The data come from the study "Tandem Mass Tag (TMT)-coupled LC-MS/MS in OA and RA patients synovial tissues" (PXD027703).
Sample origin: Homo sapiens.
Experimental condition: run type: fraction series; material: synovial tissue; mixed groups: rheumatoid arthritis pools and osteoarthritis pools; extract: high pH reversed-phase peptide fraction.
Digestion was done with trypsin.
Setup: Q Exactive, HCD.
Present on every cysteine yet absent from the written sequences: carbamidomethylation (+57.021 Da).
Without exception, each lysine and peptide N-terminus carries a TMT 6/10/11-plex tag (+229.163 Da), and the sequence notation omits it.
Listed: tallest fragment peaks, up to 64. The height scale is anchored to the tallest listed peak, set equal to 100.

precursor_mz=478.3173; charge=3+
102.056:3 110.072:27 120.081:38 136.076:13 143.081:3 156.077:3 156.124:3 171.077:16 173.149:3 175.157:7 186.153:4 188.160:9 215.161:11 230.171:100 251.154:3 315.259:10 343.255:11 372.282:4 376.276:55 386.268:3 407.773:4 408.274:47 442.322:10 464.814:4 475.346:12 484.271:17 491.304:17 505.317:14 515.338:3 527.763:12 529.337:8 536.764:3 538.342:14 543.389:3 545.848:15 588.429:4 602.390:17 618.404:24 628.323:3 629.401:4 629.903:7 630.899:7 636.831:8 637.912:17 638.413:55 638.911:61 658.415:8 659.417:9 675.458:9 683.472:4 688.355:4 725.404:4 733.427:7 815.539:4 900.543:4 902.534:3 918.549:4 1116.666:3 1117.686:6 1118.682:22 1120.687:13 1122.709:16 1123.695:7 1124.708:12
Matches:
1. LLM(ox)VILEK | 75%
Fragment annotation:
mz,ion
102.056,imm(E)
230.171,intact tag
315.259,a1+
343.255,b1+
376.276,y1+
505.317,y2+
545.848,y7++
618.404,y3+
815.539,b5+